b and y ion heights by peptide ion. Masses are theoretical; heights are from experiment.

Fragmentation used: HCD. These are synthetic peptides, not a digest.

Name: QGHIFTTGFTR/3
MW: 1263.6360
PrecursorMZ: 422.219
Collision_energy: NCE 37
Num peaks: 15
175.119 39 y1
186.087 5 b2
212.121 2 y3^2
276.167 40 y2
323.146 47 b3
423.235 30 y3
436.230 14 b4
480.257 100 y4
581.304 43 y5
583.299 5 b5
682.352 17 y6
684.346 2 b6
785.394 1 b7
829.420 7 y7
942.504 2 y8

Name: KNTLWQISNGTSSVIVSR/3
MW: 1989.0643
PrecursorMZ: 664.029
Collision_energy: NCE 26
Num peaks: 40
175.119 7 y1
243.145 2 b2
262.151 23 y2
287.190 2 y5^2
322.182 9 b5^2
344.193 3 b3
361.219 36 y3
374.222 1 y7^2
386.211 27 b6^2
424.745 3 y8^2
442.753 13 b7^2
457.277 23 b4
474.303 100 y4
486.269 17 b8^2
510.278 5 y10^2
543.291 3 b9^2
553.794 7 y11^2
571.801 21 b10^2
573.372 42 y5
610.336 3 y12^2
622.325 12 b11^2
643.356 51 b5
660.404 67 y6
665.841 8 b12^2
674.365 8 y13^2
747.436 92 y7
758.891 10 b14^2
767.405 5 y14^2
771.415 72 b6
815.433 2 b15^2
848.484 25 y8
884.499 43 b7
905.505 44 y9
971.531 18 b8
1019.548 32 y10
1085.574 7 b9
1106.580 38 y11
1142.595 8 b10
1219.664 6 y12
1243.643 2 b11

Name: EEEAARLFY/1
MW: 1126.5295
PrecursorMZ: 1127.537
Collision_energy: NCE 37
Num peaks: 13
182.081 7 y1
259.092 82 b2
329.150 21 y2
388.135 93 b3
459.172 44 b4
530.209 26 b5
598.335 18 y4
686.310 100 b6
740.409 59 y6
799.394 15 b7
869.452 45 y7
946.463 34 b8
998.494 22 y8

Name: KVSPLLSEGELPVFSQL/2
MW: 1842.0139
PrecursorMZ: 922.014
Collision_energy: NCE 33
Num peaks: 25
132.102 8 y1
228.171 10 b2
260.160 61 y2
315.203 26 b3
347.193 45 y3
456.263 2 b9^2
494.261 25 y4
520.785 8 b10^2
525.340 16 b5
577.327 12 b11^2
625.853 32 b12^2
638.424 41 b6
675.387 7 b13^2
690.382 66 y6
725.456 12 b7
748.922 3 b14^2
803.466 8 y7
854.498 15 b8
856.467 2 b16^2
911.520 6 b9
1040.562 49 b10
1153.646 100 b11
1250.699 7 b12
1349.767 33 b13
1496.836 3 b14